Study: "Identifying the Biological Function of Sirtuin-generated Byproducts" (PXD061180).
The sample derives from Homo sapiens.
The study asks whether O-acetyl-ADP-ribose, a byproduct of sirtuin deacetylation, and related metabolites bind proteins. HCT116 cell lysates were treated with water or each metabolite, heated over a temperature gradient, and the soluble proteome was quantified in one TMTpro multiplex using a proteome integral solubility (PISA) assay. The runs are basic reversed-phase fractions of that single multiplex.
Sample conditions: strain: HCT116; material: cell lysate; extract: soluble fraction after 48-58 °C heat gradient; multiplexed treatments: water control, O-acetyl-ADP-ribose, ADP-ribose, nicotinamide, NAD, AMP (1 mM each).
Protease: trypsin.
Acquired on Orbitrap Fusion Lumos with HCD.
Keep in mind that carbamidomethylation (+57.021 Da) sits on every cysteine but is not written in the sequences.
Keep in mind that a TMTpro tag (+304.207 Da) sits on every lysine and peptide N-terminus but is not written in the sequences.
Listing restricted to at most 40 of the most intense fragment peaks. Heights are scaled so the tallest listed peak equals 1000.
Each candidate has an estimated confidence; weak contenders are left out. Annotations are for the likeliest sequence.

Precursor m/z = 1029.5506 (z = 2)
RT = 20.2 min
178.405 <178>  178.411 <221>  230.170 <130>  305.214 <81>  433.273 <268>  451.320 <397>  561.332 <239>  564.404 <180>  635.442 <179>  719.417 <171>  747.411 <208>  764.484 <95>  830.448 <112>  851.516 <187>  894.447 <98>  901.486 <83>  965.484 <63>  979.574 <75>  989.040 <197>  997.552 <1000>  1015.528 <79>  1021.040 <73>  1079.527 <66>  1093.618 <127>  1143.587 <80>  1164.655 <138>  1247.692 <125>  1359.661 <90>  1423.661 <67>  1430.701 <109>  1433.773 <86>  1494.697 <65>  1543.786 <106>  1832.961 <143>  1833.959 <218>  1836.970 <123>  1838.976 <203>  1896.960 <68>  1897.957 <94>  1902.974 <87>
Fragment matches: 451.32 y1 +K | 564.40 y2 +L | 635.44 y3 +A | 764.48 y4 +E | 851.52 y5 +S | 979.57 y6 +Q | 1093.62 y7 +N | 1164.66 y8 +A | 433.27 b1 +Q | 561.33 b2 +Q | 747.41 b3 +W | 894.45 b4 +M(+15.99) | 965.48 b5 +A | 1079.53 b6 +N | 1423.66 b9 +QSE | 1494.70 b10 +A | 1247.69 y9-CH4SO | 1433.77 y10-CH4SO | 830.45 b4-CH4SO | 901.49 b5-CH4SO | 1015.53 b6-CH4SO | 1143.59 b7-CH4SO | 1359.66 b9-CH4SO | 1430.70 b10-CH4SO | 1543.79 b11-CH4SO | 719.42 a3 | 997.55 precursor-CH4SO(2+) | 1021.04 precursor-NH3(2+) | 305.21 intact tag
Sequence: QQWM(+15.99)ANQSEALK (prob. 99%)
Mods: oxidation on M4
Calculated mass: 2057.0861 Da
Error: +0.3 ppm
Species: Homo sapiens
Precursor neutral mass: 2057.087 Da